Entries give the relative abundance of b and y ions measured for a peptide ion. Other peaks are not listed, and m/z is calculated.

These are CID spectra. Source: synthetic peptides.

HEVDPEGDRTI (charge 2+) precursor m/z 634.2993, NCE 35
267.109 185 b2
354.153 17 b6++
366.177 83 b3
389.251 59 y3
394.201 17 y7++
451.714 5 y8++
481.204 574 b4
501.249 55 y9++
504.278 14 y4
518.228 37 b9++
561.299 187 y5
565.770 6 y10++
578.257 13 b5
707.299 39 b6
764.321 8 b7
787.394 999 y7
879.348 6 b8
902.421 170 y8
1001.490 287 y9
1130.532 81 y10

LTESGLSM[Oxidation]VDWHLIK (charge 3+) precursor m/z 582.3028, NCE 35
187.144 59 y3++
215.139 106 b2
255.674 2 y4++
260.197 11 y2
344.182 9 b3
348.713 22 y5++
373.281 12 y3
431.214 20 b4
455.761 15 y7++
488.235 7 b5
510.340 19 y4
529.279 19 y8++
572.795 47 y9++
601.319 9 b6
629.337 23 y10++
657.847 95 y11++
686.814 8 b12++
688.351 4 b7
696.419 28 y5
701.363 217 y12++
743.356 20 b13++
765.885 999 y13++
799.898 16 b14++
811.446 34 y6
816.409 496 y14++
835.387 10 b8
910.515 19 y7
934.455 2 b9
1049.482 8 b10
1057.550 3 y8
1144.582 9 y9
1235.561 1 b11
1257.666 1 y10
1372.620 1 b12
1401.719 1 y12
1485.704 2 b13

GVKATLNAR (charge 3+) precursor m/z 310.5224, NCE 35
143.100 11 b3++
157.097 155 b2
175.119 64 y1
180.603 126 y3++
229.142 40 b5++
237.145 71 y4++
246.156 155 y2
285.192 19 b3
285.684 289 b6++
323.188 18 y6++
342.706 162 b7++
356.229 30 b4
360.199 871 y3
378.224 61 b8++
387.235 999 y7++
436.769 11 y8++
457.277 217 b5
473.283 34 y4
570.361 84 b6
574.331 2 y5
684.404 1 b7

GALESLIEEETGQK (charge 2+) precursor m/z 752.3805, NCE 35
242.150 25 b3
275.171 16 y2
332.193 194 y3
371.193 113 b4
433.241 313 y4
458.225 88 b5
467.230 4 y8++
523.772 8 y9++
562.283 262 y5
567.288 31 y10++
571.309 370 b6
631.809 54 y11++
684.393 587 b7
688.351 194 y12++
691.326 560 y6
723.870 28 y13++
813.435 322 b8
820.368 999 y7
933.452 925 y8
942.478 193 b9
1046.536 267 y9
1071.520 279 b10
1133.568 272 y10
1172.568 247 b11
1229.590 52 b12
1262.611 76 y11
1357.648 270 b13
1375.695 8 y12